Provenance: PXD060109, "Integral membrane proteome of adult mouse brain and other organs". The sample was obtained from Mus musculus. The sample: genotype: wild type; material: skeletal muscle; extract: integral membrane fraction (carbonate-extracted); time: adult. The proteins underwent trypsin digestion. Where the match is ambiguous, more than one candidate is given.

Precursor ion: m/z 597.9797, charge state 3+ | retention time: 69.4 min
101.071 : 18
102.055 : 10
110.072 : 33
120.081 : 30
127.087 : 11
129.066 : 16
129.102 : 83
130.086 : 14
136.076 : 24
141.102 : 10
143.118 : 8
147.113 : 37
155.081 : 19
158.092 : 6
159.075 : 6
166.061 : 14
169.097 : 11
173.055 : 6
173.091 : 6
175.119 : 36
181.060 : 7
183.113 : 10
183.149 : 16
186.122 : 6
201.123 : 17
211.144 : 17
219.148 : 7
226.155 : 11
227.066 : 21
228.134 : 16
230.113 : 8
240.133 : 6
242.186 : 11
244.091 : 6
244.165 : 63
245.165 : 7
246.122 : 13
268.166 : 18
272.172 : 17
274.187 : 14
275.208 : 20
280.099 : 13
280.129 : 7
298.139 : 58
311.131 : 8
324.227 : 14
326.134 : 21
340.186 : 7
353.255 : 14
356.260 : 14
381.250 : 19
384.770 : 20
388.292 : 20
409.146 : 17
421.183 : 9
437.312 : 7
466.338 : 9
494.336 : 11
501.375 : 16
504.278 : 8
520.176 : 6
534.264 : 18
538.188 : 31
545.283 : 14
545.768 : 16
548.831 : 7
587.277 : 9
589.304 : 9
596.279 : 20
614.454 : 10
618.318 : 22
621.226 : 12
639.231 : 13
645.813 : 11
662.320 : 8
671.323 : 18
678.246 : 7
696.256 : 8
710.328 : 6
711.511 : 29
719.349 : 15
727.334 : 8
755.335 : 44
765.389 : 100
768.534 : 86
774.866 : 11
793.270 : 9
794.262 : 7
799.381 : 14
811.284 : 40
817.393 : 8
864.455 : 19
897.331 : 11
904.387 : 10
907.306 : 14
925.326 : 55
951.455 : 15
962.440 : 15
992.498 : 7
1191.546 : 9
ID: [Formyl]-HNEETGDNVGPLIIKK
Posterior probability: 0.85
Mass error: +0.6 ppm | Cleavages seen: 14 of 15 | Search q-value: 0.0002 | Protein match: CDGSH iron-sulfur domain-containing protein 1 (Cisd1, Q91WS0) | Residues: 90-105 | Precursor neutral mass: 1790.917 Da | Residues the ladder does not order: N2-E3
Matched peaks: 102.055: immonium E | 110.072: immonium H | 129.102: y1-H2O+ | 130.086: y1-NH3+ | 147.113: y1+ | 166.061: b1+ | 268.166: int(GPL) | 275.208: y2+ | 324.227: int(PLI) | 356.260: y6++ | 381.250: int(GPLI) | 384.770: y7++ | 388.292: y3+ | 409.146: b3+ | 437.312: int(PLII) | 501.375: y4+ | 520.176: b4-H2O+ | 538.188: b4+ | 614.454: y5+ | 621.226: b5-H2O+ | 639.231: b5+ | 678.246: b6-H2O+ | 696.256: b6+ | 711.511: y6+ | 768.534: y7+ | 793.270: b7-H2O+ | 794.262: b7-NH3+ | 811.284: b7+ | 897.331: a8+ | 925.326: b8+